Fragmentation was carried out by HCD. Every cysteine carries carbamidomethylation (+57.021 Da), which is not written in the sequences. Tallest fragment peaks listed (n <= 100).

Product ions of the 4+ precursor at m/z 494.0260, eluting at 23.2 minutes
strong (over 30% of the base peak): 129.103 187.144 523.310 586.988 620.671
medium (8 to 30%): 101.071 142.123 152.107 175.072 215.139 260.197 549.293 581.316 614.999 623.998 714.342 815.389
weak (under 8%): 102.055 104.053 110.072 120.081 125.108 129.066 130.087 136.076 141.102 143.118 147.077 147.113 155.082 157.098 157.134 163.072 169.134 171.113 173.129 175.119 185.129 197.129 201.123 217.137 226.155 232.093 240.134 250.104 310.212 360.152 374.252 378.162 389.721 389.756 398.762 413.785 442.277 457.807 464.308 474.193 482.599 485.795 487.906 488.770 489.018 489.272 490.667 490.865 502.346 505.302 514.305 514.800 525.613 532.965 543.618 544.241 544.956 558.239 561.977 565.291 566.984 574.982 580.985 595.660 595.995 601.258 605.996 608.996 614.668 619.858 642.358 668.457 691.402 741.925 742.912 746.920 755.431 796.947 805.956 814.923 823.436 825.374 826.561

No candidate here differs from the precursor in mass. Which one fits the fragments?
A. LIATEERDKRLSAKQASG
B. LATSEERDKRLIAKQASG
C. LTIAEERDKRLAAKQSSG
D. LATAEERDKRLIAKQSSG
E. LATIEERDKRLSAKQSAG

Selected: C, LTIAEERDKRLAAKQSSG. Per candidate, the matched b and y ions number 5 for A, 3 for B, 11 for C, 6 for D and 6 for E.

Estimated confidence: firm, 99%
Interpreted peaks: y10(2+) at 523.310; y16(3+) at 586.988; y17(3+) at 620.671; a2 at 187.144; y15(3+) at 549.293; b2 at 215.139; int SS at 175.072; Q immonium at 101.071; y2 at 163.072; y13(3+) at 482.599; b2-H2O at 197.129; y10-NH3(2+) at 514.800; y10-H2O(2+) at 514.305; y3 at 250.104; E immonium at 102.055; y15(2+) at 823.436; y14(3+) at 525.613; int IA at 185.129; int SS-CO at 147.077; int IA-CO at 157.134; y15-NH3(2+) at 814.923; y3-H2O at 232.093; y4 at 378.162; b3-H2O at 310.212; y4-H2O at 360.152